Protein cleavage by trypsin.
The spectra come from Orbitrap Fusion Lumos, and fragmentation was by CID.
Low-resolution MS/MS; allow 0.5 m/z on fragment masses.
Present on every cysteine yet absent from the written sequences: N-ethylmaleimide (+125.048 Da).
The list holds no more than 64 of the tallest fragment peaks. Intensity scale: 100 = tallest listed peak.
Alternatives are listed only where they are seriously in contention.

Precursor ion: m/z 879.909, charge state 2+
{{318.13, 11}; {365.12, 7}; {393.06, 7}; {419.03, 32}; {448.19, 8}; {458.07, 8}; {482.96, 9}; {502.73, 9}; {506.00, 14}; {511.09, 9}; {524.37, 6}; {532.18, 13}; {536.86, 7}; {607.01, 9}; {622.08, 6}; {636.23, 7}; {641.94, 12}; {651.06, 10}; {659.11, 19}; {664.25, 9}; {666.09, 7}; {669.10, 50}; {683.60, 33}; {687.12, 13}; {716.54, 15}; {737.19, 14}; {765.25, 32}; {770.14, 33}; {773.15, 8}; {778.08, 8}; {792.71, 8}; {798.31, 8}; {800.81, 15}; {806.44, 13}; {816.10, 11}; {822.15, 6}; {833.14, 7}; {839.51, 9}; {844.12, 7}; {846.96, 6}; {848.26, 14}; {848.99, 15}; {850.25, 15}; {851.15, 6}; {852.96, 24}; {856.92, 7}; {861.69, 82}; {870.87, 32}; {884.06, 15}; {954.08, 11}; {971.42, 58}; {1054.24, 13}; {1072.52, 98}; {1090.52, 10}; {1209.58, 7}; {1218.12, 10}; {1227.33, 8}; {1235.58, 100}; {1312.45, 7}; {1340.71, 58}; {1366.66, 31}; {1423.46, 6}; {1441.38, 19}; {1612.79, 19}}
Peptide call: GTAYMYTSNTHLTGNK (prob. 99%)
Formula: C75H115N21O26S | Calculated mass: 1757.8043 Da | Matched intensity: 63% | Observed mass: 1757.803 Da | Order not fixed by the main ion series: G1-T2, S8-T10, G14-N15
Peak identities: y3 318.13 | y4 419.03 | y5 532.18 | y9 971.42 | y10 1072.52 | y10^2 536.86 | y11 1235.58 | y12 1366.66 | y12^2 683.60 | y13^2 765.25 | y14^2 800.81 | b4 393.06 | b5 524.37 | b6 687.12 | b10 1090.52 | b11 1227.33 | b12 1340.71 | b13 1441.38 | b15 1612.79 | b5-18 506.00 | b11-18 1209.58 | b13-18 1423.46 | a4 365.12 | a6 659.11 | a12 1312.45 | y6 or b6-18 669.10 | y7 or b7-18 770.14 | precursor-18^2 870.87